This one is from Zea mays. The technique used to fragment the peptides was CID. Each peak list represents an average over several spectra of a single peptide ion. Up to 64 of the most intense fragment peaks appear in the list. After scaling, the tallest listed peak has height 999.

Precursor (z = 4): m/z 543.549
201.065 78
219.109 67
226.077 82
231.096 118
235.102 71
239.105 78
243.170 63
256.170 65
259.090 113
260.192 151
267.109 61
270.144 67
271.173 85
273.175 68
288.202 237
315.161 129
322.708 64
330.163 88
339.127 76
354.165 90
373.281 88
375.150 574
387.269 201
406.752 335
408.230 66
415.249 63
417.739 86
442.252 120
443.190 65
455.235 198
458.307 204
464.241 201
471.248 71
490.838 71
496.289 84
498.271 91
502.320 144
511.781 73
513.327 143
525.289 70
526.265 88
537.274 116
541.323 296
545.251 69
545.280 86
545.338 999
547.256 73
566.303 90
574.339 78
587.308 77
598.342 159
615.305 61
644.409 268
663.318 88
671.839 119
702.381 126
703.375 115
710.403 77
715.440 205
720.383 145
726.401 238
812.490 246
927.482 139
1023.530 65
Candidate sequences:
1. RVWVGQNSLMSTPAVSAVIR (99%)
Formula: C95H159N29O27S | Calculated mass: 2170.1681 Da | Intensity explained: 56% | Residues the ladder does not order: R1-V2, N7-S8, M10-T12, I19-R20
Peaks accounted for:
201.065 78 ?
219.109 67 ?
226.077 82 ?
231.096 118 ?
235.102 71 ?
239.105 78 ?
243.170 63 ?
256.170 65 b2
259.090 113 ?
260.192 151 ?
267.109 61 ?
270.144 67 TPA internal
271.173 85 ?
273.175 68 y5++
288.202 237 y2
315.161 129 NSL internal
322.708 64 y6++
330.163 88 ?
339.127 76 ?
354.165 90 ?
373.281 88 ?
375.150 574 ?
387.269 201 y3
406.752 335 y8++
408.230 66 ?
415.249 63 ?
417.739 86 ?
442.252 120 b3
443.190 65 ?
455.235 198 b8-H2O++
458.307 204 y4
464.241 201 b8++
471.248 71 ?
490.838 71 ?
496.289 84 ?
498.271 91 ?
502.320 144 ?
511.781 73 b9-H2O++
513.327 143 a4
525.289 70 ?
526.265 88 ?
537.274 116 ?
541.323 296 b4
545.251 69 ?
545.280 86 ?
545.338 999 y5
547.256 73 ?
566.303 90 y11++
574.339 78 ?
587.308 77 ?
598.342 159 b5
615.305 61 ?
644.409 268 y6
663.318 88 ?
671.839 119 b12-NH3++
702.381 126 ?
703.375 115 ?
710.403 77 ?
715.440 205 y7
720.383 145 ?
726.401 238 b6
812.490 246 y8
927.482 139 b8
1023.530 65 b9-NH3